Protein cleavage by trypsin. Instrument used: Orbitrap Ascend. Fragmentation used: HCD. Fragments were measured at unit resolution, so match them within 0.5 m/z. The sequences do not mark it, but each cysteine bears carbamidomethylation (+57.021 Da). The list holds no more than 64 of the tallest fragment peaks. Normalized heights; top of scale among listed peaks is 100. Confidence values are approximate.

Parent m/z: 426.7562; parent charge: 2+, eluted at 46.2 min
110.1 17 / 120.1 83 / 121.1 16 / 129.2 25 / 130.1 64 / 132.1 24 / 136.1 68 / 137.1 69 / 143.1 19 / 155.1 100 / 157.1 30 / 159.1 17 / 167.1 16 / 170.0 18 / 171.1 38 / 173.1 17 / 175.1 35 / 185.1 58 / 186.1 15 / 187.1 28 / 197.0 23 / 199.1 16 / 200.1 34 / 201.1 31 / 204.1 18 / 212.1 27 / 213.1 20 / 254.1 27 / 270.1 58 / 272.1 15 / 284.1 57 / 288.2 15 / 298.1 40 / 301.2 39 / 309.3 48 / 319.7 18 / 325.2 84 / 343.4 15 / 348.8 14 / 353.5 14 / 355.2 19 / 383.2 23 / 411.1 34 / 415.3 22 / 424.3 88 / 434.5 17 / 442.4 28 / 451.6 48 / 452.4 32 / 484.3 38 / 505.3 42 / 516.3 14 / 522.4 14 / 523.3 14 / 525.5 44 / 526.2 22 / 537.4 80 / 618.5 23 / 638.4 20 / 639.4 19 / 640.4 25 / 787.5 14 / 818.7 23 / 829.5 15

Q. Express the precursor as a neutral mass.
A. 851.498 Da, calculated as (m/z − 1.00728) × 2.

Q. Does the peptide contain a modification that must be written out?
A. Yes. Modification(s): a heavy SILAC label on K7.

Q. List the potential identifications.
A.
1. EWLVAVK[Label:13C(6)15N(2)], 0.99

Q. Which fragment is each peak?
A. y1-H2O at 137.1; y1 at 155.1; imm(W) at 159.1; y2 at 254.1; a2 at 288.2; b2-H2O at 298.1; y3 at 325.2; b3-H2O at 411.1; y4 at 424.3; y5 at 537.4